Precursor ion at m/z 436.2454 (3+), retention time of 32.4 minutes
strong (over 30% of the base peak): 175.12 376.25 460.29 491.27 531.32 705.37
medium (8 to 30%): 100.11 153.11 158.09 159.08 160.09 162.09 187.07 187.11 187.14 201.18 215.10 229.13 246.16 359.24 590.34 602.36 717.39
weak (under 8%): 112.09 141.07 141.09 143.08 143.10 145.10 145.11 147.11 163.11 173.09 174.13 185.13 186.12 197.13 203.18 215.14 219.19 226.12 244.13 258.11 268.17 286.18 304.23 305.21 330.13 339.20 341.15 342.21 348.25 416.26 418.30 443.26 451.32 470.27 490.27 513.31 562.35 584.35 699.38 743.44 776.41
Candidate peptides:
#1 [iTRAQ8plex]-ADVDAATLAR | confident, 99%
Modifications: an iTRAQ 8-plex tag on the N-terminus
Molecular formula: C48[13C]7H95N16[15N]O19
Precursor error: -3.9 ppm
Intensity explained: 77%
Bonds covered: 9 of 9
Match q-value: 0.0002
Organism: Homo sapiens
Measured neutral mass: 1305.714 Da
Order not fixed by the main ion series: none
Marked peaks: 175.12: y1+, 246.16: y2+, 359.24: y3+, 460.29: y4+, 531.32: y5+, 602.36: y6+, 717.39: y7+, 376.25: b1+, 491.27: b2+, 590.34: b3+, 705.37: b4+, 776.41: b5+, 158.09: y1-NH3+, 229.13: y2-NH3+, 342.21: y3-NH3+, 443.26: y4-NH3+, 513.31: y5-H2O+, 584.35: y6-H2O+, 699.38: y7-H2O+, 348.25: a1+, 562.35: a3+, 143.08: internal AA, 159.08: internal DA-CO, 173.09: internal AT, 185.13: internal LA, 187.07: internal DA, 187.11: internal DV-CO, 187.14: internal TL-CO, 197.13: internal TL-H2O, 215.10: internal DV, 215.14: internal TL, 226.12: internal AAT-H2O, 244.13: internal AAT, 258.11: internal DAA, 268.17: internal ATL-H2O, 286.18: internal ATL, 330.13: internal DVD, 112.09: immonium R-NH3

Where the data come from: Sample origin: Homo sapiens. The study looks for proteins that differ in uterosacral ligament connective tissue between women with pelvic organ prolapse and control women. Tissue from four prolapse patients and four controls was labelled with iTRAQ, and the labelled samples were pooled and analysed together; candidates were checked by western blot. The enzyme used for digestion was trypsin. Mass spectrometer used: Q Exactive.